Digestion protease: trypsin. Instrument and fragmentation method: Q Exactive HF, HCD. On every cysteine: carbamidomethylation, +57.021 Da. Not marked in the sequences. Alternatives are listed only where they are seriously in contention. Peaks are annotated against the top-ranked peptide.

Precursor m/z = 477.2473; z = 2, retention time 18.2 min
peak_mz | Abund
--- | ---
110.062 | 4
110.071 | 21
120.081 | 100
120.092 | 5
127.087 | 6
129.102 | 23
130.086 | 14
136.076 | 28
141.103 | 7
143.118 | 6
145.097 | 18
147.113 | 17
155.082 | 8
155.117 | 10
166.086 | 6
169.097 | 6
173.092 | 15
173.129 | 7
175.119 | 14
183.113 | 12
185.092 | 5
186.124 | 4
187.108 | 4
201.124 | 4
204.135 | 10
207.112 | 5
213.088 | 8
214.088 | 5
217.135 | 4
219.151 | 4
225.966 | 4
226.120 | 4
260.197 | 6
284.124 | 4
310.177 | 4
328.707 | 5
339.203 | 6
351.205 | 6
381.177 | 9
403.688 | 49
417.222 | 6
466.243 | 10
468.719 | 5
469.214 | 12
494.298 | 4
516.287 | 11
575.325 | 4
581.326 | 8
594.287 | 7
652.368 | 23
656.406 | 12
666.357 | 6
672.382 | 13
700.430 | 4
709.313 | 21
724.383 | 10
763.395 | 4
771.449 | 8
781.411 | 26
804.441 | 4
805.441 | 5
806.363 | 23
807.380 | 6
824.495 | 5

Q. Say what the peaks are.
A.
147.113  y1 +K
260.197  y2 +L
494.298  y4 +SF
581.326  y5 +S
652.368  y6 +A
781.411  y7 +E
173.092  b2 +AT
807.380  b8
129.102  y1-18
130.086  y1-17
763.395  y7-18
155.082  b2-18
284.124  b3-18
145.097  a2
120.081  Imm-F

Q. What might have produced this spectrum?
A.
* ATEASSFLK, probability 90%